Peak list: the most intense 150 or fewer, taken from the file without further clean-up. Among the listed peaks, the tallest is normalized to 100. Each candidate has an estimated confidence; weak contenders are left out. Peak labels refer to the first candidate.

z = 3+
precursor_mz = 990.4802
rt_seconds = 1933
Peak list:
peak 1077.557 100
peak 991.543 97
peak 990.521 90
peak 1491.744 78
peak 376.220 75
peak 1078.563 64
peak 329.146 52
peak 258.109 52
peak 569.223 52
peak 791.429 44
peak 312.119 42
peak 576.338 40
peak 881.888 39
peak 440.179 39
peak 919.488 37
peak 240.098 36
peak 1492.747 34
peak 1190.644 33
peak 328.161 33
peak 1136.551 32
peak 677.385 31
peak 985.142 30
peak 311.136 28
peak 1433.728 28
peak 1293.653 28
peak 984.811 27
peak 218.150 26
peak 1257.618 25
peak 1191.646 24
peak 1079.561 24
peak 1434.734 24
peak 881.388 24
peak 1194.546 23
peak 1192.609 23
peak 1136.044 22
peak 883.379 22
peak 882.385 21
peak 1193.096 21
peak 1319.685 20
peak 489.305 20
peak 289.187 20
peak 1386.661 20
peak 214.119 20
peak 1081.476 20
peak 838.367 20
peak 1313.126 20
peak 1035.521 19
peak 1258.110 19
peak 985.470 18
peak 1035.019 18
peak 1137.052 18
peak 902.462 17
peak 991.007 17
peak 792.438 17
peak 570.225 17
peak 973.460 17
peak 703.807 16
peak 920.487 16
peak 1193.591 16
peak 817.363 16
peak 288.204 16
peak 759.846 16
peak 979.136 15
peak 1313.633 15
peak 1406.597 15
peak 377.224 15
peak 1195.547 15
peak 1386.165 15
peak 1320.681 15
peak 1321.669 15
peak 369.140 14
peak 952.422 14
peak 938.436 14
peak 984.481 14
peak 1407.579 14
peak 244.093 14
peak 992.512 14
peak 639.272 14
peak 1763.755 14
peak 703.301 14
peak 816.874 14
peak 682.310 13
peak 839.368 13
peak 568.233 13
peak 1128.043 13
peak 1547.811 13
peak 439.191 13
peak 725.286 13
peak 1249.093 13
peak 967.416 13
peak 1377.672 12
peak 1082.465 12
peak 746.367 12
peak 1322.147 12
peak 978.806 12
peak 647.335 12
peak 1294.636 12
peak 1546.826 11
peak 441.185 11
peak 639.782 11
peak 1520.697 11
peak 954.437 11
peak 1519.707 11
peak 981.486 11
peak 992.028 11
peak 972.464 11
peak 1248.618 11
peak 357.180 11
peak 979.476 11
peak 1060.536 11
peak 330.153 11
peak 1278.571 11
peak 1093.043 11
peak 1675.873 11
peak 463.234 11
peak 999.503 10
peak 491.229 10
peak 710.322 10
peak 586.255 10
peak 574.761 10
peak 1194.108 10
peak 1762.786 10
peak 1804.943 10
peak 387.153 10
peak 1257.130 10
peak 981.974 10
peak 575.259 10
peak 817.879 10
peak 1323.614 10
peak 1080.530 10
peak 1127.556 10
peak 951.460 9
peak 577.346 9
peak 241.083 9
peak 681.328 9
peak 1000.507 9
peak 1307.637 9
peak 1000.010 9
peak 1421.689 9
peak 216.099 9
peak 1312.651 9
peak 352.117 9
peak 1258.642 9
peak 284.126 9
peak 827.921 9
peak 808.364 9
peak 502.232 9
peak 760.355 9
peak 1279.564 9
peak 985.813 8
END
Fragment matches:
216.099: int NT
218.150: y2
240.098: int EQ-H2O
244.093: int NE
258.109: int EQ
289.187: y3
311.136: b3-H2O
312.119: b3-NH3
329.146: b3
330.153: b3 iso1
357.180: int LNE
369.140: int EQE-H2O
376.220: y4
377.224: y4 iso1
387.153: int EQE
439.191: b4-H2O
440.179: b4-NH3
441.185: b4-NH3 iso1
489.305: y5
568.233: b5-H2O
569.223: b5-NH3
570.225: b5-NH3 iso1
576.338: y6
577.346: y6 iso1
639.272: b11-H2O^2+
677.385: y7
681.328: b6-H2O
682.310: b6-NH3
703.301: b12-H2O^2+
703.807: b12-H2O^2+ iso1
759.846: b13-H2O^2+
791.429: y8
792.438: y8 iso1
816.874: b14-H2O^2+
817.363: b14-NH3^2+
881.388: b15-H2O^2+
881.888: b15-NH3^2+
882.385: b15-NH3^2+ iso1
883.379: b8-H2O
902.462: y9-NH3
919.488: y9
920.487: y9 iso1
984.481: p-H2O^3+
984.811: p-H2O^3+ iso1
985.142: p-H2O^3+ iso2
985.470: p-H2O^3+ iso3
999.503: y18^2+
1000.010: y18^2+ iso1
1000.507: y18^2+ iso2
1035.019: y19^2+
1035.521: y19^2+ iso1
1060.536: y11-NH3
1077.557: y11
1078.563: y11 iso1
1079.561: y11 iso2
1136.044: y21^2+
1136.551: y21^2+ iso1
1137.052: y21^2+ iso2
1190.644: y12
1191.646: y12 iso1
1319.685: y13
1320.681: y13 iso1
1406.597: b12-NH3
1433.728: y14
1434.734: y14 iso1
1546.826: y15
Candidate: QAEQELSDAHE[Carbamidomethyl]QLNELSAQNTSISAAK
Confidence: 0.45
Competing matches: QAEQELSDAH[Carbamidomethyl]EQLNELSAQNTSISAAK, 0.15; QEAQELSDAH[Carbamidomethyl]EQLNELSAQNTSISAAK, 0.10
Neutral mass: 2968.419 Da

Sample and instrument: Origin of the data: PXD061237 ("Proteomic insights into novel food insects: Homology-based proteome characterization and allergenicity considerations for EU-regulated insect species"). Six edible insect species were profiled by nanoflow LC-MS/MS to build homology-based protein databases and detect allergens. The design compares species rather than treatments. The peptides result from digestion with trypsin. Acquisition instrument: Q Exactive HF.